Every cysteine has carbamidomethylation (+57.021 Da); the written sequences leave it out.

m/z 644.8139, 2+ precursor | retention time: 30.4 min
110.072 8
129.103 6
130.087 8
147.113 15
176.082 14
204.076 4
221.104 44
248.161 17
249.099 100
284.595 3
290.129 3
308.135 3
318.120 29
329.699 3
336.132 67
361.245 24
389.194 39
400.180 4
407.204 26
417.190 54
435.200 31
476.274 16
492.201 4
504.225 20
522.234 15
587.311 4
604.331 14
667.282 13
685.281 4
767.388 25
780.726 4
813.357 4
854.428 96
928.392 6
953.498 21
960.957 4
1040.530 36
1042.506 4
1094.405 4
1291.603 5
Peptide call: [Gln->pyro-Glu]-QHSVSYQDLTK, 99%
Theoretical neutral mass: 1287.6095 Da | Error: +2.9 ppm | Explained intensity: 85% | Bond coverage: 9 of 10 | Protein match: Phosphatidate phosphatase LPIN3 (LPIN3, Q9BQK8) | Residues: 459-469 | Order not shown by the fragments: Q1-H2
Assignments:
110.072 8 immonium H
129.103 6 y1-H2O
130.087 8 y1-NH3
147.113 15 y1
176.082 14 ?
204.076 4 ?
221.104 44 a2
248.161 17 y2
249.099 100 b2
284.595 3 ?
290.129 3 ?
308.135 3 a3
318.120 29 b3-H2O
329.699 3 ?
336.132 67 b3
361.245 24 y3
389.194 39 ?
400.180 4 ?
407.204 26 a4
417.190 54 b4-H2O
435.200 31 b4
476.274 16 y4
492.201 4 ?
504.225 20 b5-H2O
522.234 15 b5
587.311 4 y5-NH3
604.331 14 y5
667.282 13 b6-H2O
685.281 4 ?
767.388 25 ?
780.726 4 ?
813.357 4 b7
854.428 96 y7
928.392 6 b8
953.498 21 y8
960.957 4 ?
1040.530 36 y9
1042.506 4 ?
1094.405 4 ?
1291.603 5 ?

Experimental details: The sample originates from Homo sapiens. Fragmentation technique: HCD.